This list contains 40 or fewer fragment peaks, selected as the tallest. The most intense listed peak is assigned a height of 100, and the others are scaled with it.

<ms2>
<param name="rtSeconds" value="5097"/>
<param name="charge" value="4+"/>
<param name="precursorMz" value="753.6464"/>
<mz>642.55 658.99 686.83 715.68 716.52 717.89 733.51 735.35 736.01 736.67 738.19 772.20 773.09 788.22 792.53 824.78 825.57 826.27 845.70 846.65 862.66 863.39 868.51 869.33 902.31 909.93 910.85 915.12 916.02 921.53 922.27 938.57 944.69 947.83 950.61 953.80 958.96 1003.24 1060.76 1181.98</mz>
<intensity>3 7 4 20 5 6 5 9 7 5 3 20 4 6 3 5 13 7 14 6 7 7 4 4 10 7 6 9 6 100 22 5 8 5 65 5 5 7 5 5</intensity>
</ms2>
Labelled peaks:
- y6, 642.55
- y12++, 715.68
- y13++, 772.20
- y14++, 845.70
- y17++, 1003.24
- y18++, 1060.76
- y21+++, 825.57
- y23+++, 902.31
- y24+++, 921.53
- y25+++, 950.61
- b13++, 735.35
Match: YSGTEIKLDGEEFLIMREEEVLGILK - 99%
PTMs: none
Elemental formula: C135H219N31O44S
Calculated monoisotopic mass: 3010.5573 Da
Mass error: -0.3 ppm
Matched intensity: 59%
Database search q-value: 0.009
Neutral mass: 3010.556 Da

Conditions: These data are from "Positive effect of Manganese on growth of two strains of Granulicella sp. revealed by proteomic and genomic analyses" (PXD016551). This sample is of Granulicella sp. origin. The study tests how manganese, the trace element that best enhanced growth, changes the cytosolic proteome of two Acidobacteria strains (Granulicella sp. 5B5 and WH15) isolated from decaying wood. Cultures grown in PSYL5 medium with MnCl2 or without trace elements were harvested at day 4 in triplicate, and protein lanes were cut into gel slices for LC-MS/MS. Sample conditions: strain: 5B5; genome: CP046444; material: cells (cytosolic protein extract); time: day 4 of growth; medium: PSYL5 medium. Enzyme: trypsin. Instrument: LTQ Orbitrap Velos, CID. Fragment tolerance: 0.5 m/z.